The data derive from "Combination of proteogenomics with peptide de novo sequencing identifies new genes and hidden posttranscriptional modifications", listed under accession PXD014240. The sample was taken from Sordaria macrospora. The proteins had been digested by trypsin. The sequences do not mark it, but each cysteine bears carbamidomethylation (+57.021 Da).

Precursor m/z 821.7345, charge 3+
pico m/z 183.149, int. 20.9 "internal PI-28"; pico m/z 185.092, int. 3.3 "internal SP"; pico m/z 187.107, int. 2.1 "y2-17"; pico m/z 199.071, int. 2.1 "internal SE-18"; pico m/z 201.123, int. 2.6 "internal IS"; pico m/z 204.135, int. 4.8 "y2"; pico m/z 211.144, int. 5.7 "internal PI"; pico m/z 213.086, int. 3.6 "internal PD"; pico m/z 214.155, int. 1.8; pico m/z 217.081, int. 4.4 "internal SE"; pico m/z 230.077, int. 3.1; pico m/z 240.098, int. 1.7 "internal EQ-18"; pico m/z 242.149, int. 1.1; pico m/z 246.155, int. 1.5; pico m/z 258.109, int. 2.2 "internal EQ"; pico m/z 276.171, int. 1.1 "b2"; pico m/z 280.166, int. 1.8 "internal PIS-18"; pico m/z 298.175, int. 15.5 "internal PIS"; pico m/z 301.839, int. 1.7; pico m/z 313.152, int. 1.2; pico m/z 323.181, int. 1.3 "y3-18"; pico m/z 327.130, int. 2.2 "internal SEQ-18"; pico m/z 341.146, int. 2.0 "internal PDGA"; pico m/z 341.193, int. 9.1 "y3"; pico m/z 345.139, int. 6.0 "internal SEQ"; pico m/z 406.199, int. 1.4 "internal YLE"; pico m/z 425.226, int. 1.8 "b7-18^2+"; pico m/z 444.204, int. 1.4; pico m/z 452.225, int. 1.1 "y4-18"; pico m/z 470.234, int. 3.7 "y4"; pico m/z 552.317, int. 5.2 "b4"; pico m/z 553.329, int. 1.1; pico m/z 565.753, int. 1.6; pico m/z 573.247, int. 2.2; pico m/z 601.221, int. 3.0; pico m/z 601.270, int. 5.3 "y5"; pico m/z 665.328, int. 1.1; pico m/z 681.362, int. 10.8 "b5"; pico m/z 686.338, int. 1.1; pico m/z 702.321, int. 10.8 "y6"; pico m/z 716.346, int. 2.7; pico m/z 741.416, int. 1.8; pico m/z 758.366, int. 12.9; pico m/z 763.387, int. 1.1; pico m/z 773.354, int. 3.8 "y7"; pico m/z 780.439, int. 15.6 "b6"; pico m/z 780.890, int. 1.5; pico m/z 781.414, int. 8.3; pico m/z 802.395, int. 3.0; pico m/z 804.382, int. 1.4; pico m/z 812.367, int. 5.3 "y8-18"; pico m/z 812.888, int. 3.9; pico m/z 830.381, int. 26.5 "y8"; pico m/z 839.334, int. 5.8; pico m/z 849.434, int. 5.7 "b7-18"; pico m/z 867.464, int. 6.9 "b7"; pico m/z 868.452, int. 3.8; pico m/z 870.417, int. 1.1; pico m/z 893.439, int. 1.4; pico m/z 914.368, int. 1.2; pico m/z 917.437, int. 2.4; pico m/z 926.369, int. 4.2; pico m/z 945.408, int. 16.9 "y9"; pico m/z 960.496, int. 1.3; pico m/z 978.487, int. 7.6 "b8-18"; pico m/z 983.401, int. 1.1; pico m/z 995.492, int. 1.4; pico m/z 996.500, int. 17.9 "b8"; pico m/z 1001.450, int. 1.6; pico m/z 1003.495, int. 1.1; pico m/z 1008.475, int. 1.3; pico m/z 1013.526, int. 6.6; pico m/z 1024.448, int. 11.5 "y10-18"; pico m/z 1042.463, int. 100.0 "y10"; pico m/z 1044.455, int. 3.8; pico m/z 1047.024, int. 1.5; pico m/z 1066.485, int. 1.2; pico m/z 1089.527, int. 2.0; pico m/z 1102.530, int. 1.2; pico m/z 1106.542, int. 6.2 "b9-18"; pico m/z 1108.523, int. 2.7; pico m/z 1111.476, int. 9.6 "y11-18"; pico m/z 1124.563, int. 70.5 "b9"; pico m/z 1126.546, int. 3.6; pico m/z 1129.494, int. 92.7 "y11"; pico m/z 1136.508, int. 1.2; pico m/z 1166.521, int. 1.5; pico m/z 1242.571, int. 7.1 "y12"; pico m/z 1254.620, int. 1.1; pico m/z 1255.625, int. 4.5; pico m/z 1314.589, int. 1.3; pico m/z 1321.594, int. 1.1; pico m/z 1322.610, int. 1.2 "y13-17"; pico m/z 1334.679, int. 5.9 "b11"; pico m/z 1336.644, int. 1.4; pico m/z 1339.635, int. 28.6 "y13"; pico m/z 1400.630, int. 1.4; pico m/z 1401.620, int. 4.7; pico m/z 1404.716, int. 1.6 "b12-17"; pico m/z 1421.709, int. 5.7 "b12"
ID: KFYLEVSEQPISPDGATMEHGK
Assignment confidence: 99%
Modifications: none | Molecular formula: C109H167N27O36S | Precursor mass error: +1.2 ppm | Share of listed intensity explained: 82% | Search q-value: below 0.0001 | From protein: Multicopper oxidase (SMACR_03042, A0A8S8ZTW7) | Position in protein: 161-182 | Protein's organism: Sordaria macrospora | Neutral mass: 2462.182 Da | Residues whose order the peaks leave open: K1-F2, Y3-L4, G21-K22